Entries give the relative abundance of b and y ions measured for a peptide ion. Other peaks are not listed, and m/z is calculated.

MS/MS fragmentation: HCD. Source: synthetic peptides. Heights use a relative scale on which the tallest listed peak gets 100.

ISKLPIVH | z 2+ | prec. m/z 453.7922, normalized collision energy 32
156.08 88 y1
201.12 19 b2
255.15 40 y2
329.22 17 b3
353.73 8 y6²⁺
397.25 9 y7²⁺
442.30 10 b4
465.28 100 y4
578.37 31 y5
706.46 11 y6
793.49 25 y7

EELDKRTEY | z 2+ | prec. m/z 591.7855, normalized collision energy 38
182.08 14 y1
259.09 34 b2
348.69 12 y5²⁺
406.20 10 y6²⁺
436.73 8 b7²⁺
462.74 21 y7²⁺
501.25 26 b8²⁺
527.26 10 y8²⁺
568.27 28 y4
696.37 100 y5
771.40 2 b6
811.39 75 y6
872.45 2 b7
924.48 43 y7
1001.49 5 b8
1053.52 6 y8

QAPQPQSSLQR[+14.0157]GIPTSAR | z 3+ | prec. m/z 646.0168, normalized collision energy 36
175.12 2 y1
200.10 4 b2
297.16 3 b3
531.29 2 y5
556.83 1 y10²⁺
600.35 2 y11²⁺
643.86 10 y12²⁺
644.37 5 y6
707.89 6 y13²⁺
756.42 100 y14²⁺
820.45 7 y15²⁺
868.97 53 y16²⁺
904.49 2 y17²⁺

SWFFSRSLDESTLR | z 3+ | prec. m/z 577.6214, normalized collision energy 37
175.12 26 y1
274.12 36 b2
288.20 3 y2
389.25 2 y3
421.19 2 b3
476.28 13 y4
538.79 3 y9²⁺
582.30 11 y10²⁺
605.33 25 y5
655.84 37 y11²⁺
720.35 16 y6
729.37 100 y12²⁺
822.41 1 y13²⁺
833.44 5 y7
898.42 1 b7
920.47 13 y8
1126.53 2 b9

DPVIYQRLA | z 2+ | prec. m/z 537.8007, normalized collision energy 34
213.09 35 b2
312.16 57 b3
359.24 6 y3
425.24 7 b4
436.73 2 b7²⁺
480.29 4 y8²⁺
487.30 19 y4
588.30 1 b5
650.36 100 y5
763.45 94 y6
862.51 28 y7

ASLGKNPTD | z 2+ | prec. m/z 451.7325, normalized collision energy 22
134.04 7 y1
159.08 31 b2
235.09 3 y2
272.16 4 b3
329.18 3 b4
332.15 10 y3
334.69 4 b7²⁺
372.70 74 y7²⁺
385.21 29 b8²⁺
416.21 16 y8²⁺
446.19 4 y4
457.28 3 b5
571.32 13 b6
574.28 8 y5
631.30 100 y6
668.37 2 b7
744.39 51 y7
769.42 7 b8
831.42 5 y8

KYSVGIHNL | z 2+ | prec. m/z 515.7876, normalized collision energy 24
132.10 2 y1
246.14 40 y2
292.17 23 b2
379.20 4 b3
383.20 40 y3
393.22 28 b7²⁺
450.24 100 b8²⁺
451.74 3 y8²⁺
478.27 11 b4
496.29 4 y4
535.29 3 b5
553.31 25 y5
648.37 20 b6
652.38 10 y6
739.41 57 y7
785.43 36 b7
902.47 60 y8